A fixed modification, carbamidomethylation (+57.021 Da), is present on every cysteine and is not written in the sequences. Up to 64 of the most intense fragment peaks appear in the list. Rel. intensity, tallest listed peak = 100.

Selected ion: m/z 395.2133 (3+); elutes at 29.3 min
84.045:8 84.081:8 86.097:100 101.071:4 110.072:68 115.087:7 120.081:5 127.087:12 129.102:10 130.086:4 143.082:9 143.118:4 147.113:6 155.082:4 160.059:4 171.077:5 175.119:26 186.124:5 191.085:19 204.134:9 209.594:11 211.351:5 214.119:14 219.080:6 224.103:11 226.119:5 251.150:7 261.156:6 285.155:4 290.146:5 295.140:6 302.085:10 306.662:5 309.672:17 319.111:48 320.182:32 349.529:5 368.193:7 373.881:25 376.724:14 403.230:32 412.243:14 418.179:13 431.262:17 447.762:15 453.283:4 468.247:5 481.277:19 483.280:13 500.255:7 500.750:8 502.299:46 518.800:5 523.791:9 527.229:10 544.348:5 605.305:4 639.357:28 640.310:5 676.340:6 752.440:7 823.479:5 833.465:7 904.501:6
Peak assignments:
y1: 175.12
y2: 290.15
y3: 403.23
y4: 502.30
y5: 639.36
y5 2+: 320.18
y6: 752.44
y6 2+: 376.72
y7: 823.48
y7 2+: 412.24
y8 2+: 447.76
y9 2+: 483.28
y10 2+: 518.80
b2: 219.08
b2-CH4SO: 155.08
b3-CH4SO: 226.12
b5-CH4SO: 368.19
b6-CH4SO: 481.28
a2: 191.09
precursor-CH4SO 3+: 373.88
int(AA-CO): 115.09
int(AA): 143.08
int(AAA): 214.12
int(LH): 251.15
int(AAAA): 285.16
imm L/I: 86.10
imm H: 110.07
Sequence: M(+15.99)AAAALHVLDR (99%)
Mods: oxidation on M1; Chemical formula: C50H86N16O15S; Calculated monoisotopic mass: 1182.6179 Da; Matched intensity: 63%; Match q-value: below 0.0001; Organism: Cupriavidus necator; Neutral mass: 1182.618 Da; Order not fixed by the main ion series: none

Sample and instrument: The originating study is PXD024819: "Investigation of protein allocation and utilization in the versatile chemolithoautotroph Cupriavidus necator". Species: Cupriavidus necator H16. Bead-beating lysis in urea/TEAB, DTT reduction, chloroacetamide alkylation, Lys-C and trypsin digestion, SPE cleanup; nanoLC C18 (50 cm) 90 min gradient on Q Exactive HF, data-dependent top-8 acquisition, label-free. Recorded for this sample: strain: H16 (DSM 428); genome: GCA_000009285.2; material: whole cells; setting: chemostat steady state; medium: minimal medium, ammonium limitation (fructose carbon source); dilution rate: 0.25 per hour. enzyme=trypsin. The spectra come from Q Exactive HF, and fragmentation was by HCD.